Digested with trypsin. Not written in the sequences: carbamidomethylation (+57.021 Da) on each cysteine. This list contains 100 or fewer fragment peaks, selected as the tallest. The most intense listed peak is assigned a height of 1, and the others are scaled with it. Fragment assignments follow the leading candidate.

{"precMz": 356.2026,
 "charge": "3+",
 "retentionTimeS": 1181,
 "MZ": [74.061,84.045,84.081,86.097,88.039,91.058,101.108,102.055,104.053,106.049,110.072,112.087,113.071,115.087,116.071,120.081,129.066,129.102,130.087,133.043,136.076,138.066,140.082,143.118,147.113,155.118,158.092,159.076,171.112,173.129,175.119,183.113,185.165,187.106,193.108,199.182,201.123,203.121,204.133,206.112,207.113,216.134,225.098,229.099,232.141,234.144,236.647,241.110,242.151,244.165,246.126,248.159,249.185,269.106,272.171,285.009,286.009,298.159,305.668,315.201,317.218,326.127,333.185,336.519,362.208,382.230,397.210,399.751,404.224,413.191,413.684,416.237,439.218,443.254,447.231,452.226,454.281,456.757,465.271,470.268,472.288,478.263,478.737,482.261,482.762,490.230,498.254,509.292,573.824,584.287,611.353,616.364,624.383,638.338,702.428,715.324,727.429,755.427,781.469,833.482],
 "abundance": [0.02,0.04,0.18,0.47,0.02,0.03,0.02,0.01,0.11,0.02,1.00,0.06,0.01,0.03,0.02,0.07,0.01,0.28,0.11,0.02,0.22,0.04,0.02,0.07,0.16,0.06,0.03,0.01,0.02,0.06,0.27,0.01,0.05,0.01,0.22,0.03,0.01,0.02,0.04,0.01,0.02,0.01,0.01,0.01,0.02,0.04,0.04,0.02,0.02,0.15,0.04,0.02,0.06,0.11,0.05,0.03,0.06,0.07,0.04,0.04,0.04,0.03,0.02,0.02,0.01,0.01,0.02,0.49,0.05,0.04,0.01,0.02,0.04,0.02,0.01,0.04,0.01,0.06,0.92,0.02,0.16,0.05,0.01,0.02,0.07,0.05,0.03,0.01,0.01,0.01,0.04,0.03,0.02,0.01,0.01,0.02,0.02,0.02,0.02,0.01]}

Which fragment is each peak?
imm T at 74.061 | imm L/I at 86.097 | imm M at 104.053 | imm H at 110.072 | imm R-NH3 at 112.087 | GI-CO internal at 143.118 | y1-NH3 at 158.092 | GI internal at 171.112 | TV-CO internal at 173.129 | y1 at 175.119 | TV-H2O internal at 183.113 | TV internal at 201.123 | y4^2 at 236.647 | a2 at 241.110 | b2 at 269.106 | b5^2 at 298.159 | b3 at 326.127 | b7^2 at 397.210 | y7^2 at 399.751 | y4-H2O at 454.281 | y8-NH3^2 at 456.757 | y8^2 at 465.271 | y4 at 472.288 | y7-NH3 at 781.469

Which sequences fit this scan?
HMGIRPTVR
Chance of being right: 0.99

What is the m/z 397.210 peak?
The peak at m/z 397.210 comes from b7^2, that is, the first 7 residues (HMGIRPT), charge 2+.